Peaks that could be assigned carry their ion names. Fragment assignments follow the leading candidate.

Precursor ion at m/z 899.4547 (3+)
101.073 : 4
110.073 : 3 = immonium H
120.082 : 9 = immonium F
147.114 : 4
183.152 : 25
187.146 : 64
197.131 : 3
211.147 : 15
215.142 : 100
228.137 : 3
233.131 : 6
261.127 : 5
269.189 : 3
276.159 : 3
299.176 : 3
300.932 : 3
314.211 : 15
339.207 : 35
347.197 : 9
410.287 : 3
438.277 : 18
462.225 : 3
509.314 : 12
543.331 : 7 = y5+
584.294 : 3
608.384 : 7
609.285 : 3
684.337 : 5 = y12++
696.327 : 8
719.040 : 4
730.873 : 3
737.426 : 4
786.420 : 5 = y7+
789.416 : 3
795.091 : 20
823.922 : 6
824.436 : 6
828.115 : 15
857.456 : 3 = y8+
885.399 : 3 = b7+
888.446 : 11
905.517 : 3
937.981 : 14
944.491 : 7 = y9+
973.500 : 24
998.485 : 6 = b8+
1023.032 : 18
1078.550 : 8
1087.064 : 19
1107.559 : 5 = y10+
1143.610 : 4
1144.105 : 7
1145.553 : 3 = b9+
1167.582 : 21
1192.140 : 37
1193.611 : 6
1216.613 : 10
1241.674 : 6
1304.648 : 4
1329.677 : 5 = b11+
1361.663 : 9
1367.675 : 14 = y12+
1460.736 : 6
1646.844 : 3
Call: GHIFWDELFALPYYSANEPTVAR, very likely, 90%
Chemical formula: C128H178N30O35
Calculated mass: 2695.3071 Da
Error: +13.0 ppm
Intensity explained: 11%
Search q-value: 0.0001
Order taken from the database: G1-E7, A10-L11, P12-Y13, N17-E18, P19-R23
Likely co-fragmented peptide: TIVPIQVAVESVVGHPQFVSFDAEK/3 at m/z 899.49, with 147.11 y1+, 215.14 b2+, 276.16 y2+, 314.21 b3+, 347.20 y3+, 462.23 y4+, 696.33 y6+, 1167.58 y10+, 1304.65 y11+, 1361.66 y12+, 1460.74 y13+, 1646.84 y15+

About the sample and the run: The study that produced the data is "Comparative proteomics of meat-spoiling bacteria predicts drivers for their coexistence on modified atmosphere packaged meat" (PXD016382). Sample conditions: material: bacterial cells; medium: meat simulation medium; time: exponential growth phase. Peptides were generated by digestion with trypsin. The measurements used Q Exactive HF-X as the mass spectrometer and HCD for fragmentation.